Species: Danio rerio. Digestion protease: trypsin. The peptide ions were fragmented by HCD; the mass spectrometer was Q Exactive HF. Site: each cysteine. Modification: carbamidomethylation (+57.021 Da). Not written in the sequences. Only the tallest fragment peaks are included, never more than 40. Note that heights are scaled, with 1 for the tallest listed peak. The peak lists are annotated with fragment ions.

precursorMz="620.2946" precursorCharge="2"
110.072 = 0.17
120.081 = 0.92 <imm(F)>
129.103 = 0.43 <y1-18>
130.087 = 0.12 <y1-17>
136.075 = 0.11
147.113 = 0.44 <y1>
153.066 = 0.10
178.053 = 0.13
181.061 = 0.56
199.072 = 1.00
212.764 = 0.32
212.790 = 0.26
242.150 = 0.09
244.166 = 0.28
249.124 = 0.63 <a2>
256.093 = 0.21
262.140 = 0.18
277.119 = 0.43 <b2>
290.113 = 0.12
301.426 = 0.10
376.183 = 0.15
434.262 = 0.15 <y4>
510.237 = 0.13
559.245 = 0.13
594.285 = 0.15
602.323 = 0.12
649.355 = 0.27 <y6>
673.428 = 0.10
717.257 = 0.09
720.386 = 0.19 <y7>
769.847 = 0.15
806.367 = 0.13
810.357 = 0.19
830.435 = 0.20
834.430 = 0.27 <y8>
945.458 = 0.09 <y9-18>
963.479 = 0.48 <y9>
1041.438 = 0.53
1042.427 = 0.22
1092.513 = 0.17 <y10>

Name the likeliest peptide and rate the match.
FEENASQSTVK, 99%

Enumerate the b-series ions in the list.
b2.